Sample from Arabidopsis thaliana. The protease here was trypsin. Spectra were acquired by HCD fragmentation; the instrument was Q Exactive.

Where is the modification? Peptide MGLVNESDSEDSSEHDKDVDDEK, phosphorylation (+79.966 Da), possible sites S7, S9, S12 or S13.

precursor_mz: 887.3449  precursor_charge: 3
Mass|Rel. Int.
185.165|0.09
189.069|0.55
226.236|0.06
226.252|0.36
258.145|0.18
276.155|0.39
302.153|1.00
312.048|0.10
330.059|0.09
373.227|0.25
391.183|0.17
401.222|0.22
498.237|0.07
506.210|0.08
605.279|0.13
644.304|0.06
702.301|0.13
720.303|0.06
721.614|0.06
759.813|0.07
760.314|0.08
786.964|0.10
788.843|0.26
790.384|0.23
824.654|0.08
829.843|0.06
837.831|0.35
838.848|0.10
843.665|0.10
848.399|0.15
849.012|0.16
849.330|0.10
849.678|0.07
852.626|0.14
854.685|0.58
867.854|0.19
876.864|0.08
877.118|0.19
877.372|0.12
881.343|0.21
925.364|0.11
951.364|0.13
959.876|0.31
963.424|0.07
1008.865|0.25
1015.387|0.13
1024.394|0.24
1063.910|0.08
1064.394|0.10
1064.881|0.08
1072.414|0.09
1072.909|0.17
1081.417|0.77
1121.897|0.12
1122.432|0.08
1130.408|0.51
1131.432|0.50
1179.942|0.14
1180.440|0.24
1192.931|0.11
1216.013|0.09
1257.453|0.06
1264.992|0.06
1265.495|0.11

The site is S7, that is, MGLVNES(ph)DSEDSSEHDKDVDDEK. Putting the modification on S7 matches y15^2+ at 867.854 and y16^2+ at 925.364; putting it on S9 does not. It is S7, and not S12, that fits y13^2+ at 759.813, y15^2+ at 867.854 and y16^2+ at 925.364. There is a fit between y13^2+ at 759.813, y15^2+ at 867.854 and y16^2+ at 925.364 and S7, and none between y13^2+ at 759.813, y15^2+ at 867.854 and y16^2+ at 925.364 and S13.

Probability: 98%
Assignments: b2 189.07, y2-H2O 258.15, y2 276.16, b3 302.15, a4 373.23, y3 391.18, b4 401.22, b5-NH3 498.24, y4 506.21, y5 605.28, b6 644.30, y12^2+ 702.30, y6 720.30, y13^2+ 759.81, y13^2+ isotope 760.31, y20^3+ 786.96, y21^3+ 824.65, y22^3+ 843.67, y7 848.40, prec-H3PO4^3+ 854.69, y15^2+ 867.85, prec-H2O^3+ 881.34, y16^2+ 925.36, y17-H3PO4^2+ 959.88, y8 963.42, y17^2+ 1008.87, y18-H3PO4^2+ 1024.39, y18-NH3^2+ 1064.88, y19-H3PO4^2+ 1081.42, y19-NH3^2+ 1121.90, y19^2+ 1130.41, y20^2+ 1179.94, y20^2+ isotope 1180.44, b21^2+ 1192.93, y22-H3PO4^2+ 1216.01, y22^2+ 1264.99, y22^2+ isotope 1265.50